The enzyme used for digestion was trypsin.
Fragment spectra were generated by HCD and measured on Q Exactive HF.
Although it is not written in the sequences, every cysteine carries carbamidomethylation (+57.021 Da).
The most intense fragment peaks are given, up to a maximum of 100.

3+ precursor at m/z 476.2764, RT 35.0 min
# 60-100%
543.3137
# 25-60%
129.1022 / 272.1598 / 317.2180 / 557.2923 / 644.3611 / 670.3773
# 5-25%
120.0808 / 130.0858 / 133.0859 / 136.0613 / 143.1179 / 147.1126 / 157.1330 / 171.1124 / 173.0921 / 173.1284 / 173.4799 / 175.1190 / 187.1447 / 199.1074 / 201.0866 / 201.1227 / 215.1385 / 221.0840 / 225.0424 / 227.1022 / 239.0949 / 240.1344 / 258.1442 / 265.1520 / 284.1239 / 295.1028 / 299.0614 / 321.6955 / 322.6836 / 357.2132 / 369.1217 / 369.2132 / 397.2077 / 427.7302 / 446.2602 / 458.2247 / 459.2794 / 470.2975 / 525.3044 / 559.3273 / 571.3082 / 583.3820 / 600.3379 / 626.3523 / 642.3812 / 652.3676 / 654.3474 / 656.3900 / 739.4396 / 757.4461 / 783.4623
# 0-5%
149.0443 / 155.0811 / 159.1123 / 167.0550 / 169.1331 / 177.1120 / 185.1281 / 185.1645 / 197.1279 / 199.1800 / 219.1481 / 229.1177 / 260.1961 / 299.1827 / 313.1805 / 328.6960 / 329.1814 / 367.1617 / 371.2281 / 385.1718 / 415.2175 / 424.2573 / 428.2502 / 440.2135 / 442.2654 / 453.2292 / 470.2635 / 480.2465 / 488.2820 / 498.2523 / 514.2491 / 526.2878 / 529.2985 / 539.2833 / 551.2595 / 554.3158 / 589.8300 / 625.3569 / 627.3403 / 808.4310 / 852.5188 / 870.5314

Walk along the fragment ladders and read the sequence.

Precursor m/z 476.2764, charge 3+, neutral mass 1425.807 Da.

y ladder (C-terminus first), start = water + proton (19.018):
y1 147.1126: +128.0948 = K
y2 260.1961: +113.0835 = L/I
y3 317.2180: +57.0219 = G
y4 446.2602: +129.0422 = E
y5 543.3137: +97.0535 = P
y6 644.3611: +101.0474 = T
y7 757.4461: +113.0850 = L/I
y8 870.5314: +113.0853 = L/I
Delta (MH+ - last y): 556.28 = an unread stretch

The b series is read from the N-terminus and starts from a proton (1.007):
b2 201.0866: +200.0793 = a mass that would fit A + E
b3 329.1814: +128.0948 = K
b4 458.2247: +129.0433 = E
b5 557.2923: +99.0676 = V
b6 670.3773: +113.0850 = L/I
b7 783.4623: +113.0850 = L/I

What the steps support is [gap 200.0793]KEVLLTPEGLK; they leave the rest open. Mass does not tell L from I, so L stands for either.

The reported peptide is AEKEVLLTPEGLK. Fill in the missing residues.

AE accounts for the 200.0793 gap (calc. 200.080).
Calculated mass 1425.808 Da; observed 1425.807 Da.

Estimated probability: 99%
Peak assignments: 129.1022 = y1-H2O+ | 130.0858 = y1-NH3+ | 143.1179 = internal-GL-CO | 147.1126 = y1+ | 159.1123 = y3++ | 171.1124 = internal-GL | 173.0921 = a2+ | 187.1447 = internal-LT-CO | 197.1279 = internal-LT-H2O | 199.1074 = internal-TP | 201.0866 = b2+ | 201.1227 = internal-EV-CO | 215.1385 = internal-LT | 227.1022 = internal-PE | 229.1177 = internal-EV | 240.1344 = internal-EK-H2O | 258.1442 = internal-EK | 260.1961 = y2+ | 272.1598 = y5++ | 284.1239 = internal-PEG | 317.2180 = y3+ | 322.6836 = y6++ | 329.1814 = b3+ | 357.2132 = internal-KEV | 385.1718 = internal-TPEG | 397.2077 = internal-PEGL | 428.2502 = y4-H2O+ | 440.2135 = b4-H2O+ | 446.2602 = y4+ | 458.2247 = b4+ | 470.2975 = internal-KEVL | 525.3044 = y5-H2O+ | 526.2878 = y5-NH3+ | 529.2985 = a5+ | 539.2833 = b5-H2O+ | 543.3137 = y5+ | 557.2923 = b5+ | 626.3523 = y6-H2O+ | 627.3403 = y6-NH3+ | 642.3812 = a6+ | 644.3611 = y6+ | 652.3676 = b6-H2O+ | 670.3773 = b6+ | 739.4396 = y7-H2O+ | 757.4461 = y7+ | 783.4623 = b7+ | 852.5188 = y8-H2O+ | 870.5314 = y8+